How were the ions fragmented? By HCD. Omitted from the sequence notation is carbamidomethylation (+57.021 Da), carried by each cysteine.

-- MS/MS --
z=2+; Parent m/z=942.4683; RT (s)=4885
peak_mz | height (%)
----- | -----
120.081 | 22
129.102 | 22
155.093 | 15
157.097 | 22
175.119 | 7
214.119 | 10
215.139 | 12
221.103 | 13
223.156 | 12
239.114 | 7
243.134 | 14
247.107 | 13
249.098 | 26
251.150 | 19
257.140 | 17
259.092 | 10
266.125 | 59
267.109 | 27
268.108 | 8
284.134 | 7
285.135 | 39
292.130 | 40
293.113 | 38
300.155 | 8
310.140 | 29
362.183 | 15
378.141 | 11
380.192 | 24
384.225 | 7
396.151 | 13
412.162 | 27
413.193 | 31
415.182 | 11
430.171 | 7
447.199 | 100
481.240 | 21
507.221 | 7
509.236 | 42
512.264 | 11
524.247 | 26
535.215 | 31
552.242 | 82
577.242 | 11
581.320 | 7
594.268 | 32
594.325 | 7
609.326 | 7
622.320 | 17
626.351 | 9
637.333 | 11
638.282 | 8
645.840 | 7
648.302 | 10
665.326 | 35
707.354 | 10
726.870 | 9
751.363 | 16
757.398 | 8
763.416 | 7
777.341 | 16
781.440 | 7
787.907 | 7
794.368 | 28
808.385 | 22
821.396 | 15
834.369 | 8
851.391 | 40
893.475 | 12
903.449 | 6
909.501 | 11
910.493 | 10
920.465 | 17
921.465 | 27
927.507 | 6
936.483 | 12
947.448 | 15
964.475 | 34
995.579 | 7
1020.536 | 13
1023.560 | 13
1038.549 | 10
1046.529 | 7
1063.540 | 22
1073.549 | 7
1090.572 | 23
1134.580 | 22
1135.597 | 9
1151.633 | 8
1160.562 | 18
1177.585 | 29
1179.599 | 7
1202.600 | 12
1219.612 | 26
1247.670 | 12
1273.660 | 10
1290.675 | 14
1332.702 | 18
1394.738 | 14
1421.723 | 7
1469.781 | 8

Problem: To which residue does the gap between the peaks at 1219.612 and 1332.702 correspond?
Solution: Gap of 113.090 observed, consistent with residue mass 113.084 for leucine or isoleucine (L/I).

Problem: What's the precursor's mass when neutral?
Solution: 1882.922 Da, obtained as 2 × (m/z − 1.00728).

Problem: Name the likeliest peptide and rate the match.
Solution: (carb)-LEEHLEGIVNIFHQY [high, 99%]

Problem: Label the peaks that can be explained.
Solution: 120.081 (F immonium) | 129.102 (a1) | 157.097 (b1) | 214.119 (int. VN) | 215.139 (int. LE-CO) | 223.156 (int. HL-CO) | 239.114 (int. EH-CO) | 243.134 (int. LE) | 249.098 (int. EH-H2O) | 251.150 (int. HL) | 257.140 (int. FH-CO) | 259.092 (int. EE) | 266.125 (int. HQ) | 267.109 (int. EH) | 285.135 (int. FH) | 292.130 (y2-H2O) | 293.113 (y2-NH3) | 300.155 (int. LEG) | 310.140 (y2) | 362.183 (int. EHL-H2O) | 378.141 (int. EEH-H2O) | 380.192 (int. EHL) | 384.225 (int. GIVN) | 396.151 (int. EEH) | 413.193 (int. FHQ) | 415.182 (b3) | 430.171 (y3-NH3) | 447.199 (y3) | 509.236 (int. EEHL) | 512.264 (int. NIFH) | 524.247 (a4) | 552.242 (b4) | 577.242 (y4-NH3) | 594.268 (y4) | 637.333 (a5) | 645.840 (b11++) | 665.326 (b5) | 707.354 (y5) | 726.870 (y12-NH3++) | 787.907 (b13++) | 794.368 (b6) | 821.396 (y6) | 851.391 (b7) | 920.465 (y7) | 936.483 (a8) | 964.475 (b8) | 1063.540 (b9) | 1073.549 (y9-NH3) | 1090.572 (y9) | 1160.562 (b10-NH3) | 1177.585 (b10) | 1219.612 (y10) | 1290.675 (b11) | 1332.702 (y11)

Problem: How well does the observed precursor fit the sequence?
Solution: The error is +0.4 ppm relative to the theoretical m/z of 942.4680.